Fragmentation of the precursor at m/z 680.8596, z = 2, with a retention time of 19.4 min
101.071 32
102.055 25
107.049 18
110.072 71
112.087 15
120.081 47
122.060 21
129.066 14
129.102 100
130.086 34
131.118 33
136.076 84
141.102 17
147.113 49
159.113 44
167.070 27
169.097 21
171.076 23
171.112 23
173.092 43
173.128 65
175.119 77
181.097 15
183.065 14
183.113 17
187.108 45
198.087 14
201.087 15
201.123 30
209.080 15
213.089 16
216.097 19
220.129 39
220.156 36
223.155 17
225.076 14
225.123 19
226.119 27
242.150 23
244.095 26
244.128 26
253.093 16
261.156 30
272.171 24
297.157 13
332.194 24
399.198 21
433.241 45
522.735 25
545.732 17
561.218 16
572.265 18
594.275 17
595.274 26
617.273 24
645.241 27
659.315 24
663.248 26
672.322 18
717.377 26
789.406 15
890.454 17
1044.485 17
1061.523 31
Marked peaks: 147.113 (y1 +K), 261.156 (y2 +N), 332.194 (y3 +A), 433.241 (y4 +T), 789.406 (y7 +DQL), 890.454 (y8 +T), 1061.523 (y10 +GN), 187.108 (b2 +VS), 129.102 (y1-18), 130.086 (y1-17), 244.128 (y2-17), 169.097 (b2-18), 159.113 (a2), 101.071 (immonium Q)
Rank 1: VSIGNTDQLTANK, 99%
Calculated mass: 1359.6994 Da; Error: +3.8 ppm; Organism: Saccharomyces cerevisiae; Order taken from the database: V1-S2, G4-N5, D7-L9

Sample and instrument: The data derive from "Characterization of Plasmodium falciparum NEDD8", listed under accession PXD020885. Material from Saccharomyces cerevisiae was analysed. Experimental condition: strain: BY4741; material: anti-HA immunoprecipitate of cell lysate; genotype: rub1 deletion expressing HA-tagged P. falciparum NEDD8; treatment: anti-HA immunoprecipitation; medium: YPD; extract: in-gel tryptic digest. Digestion of the proteins employed trypsin. The instrument was Q Exactive HF, and the fragmentation method was HCD.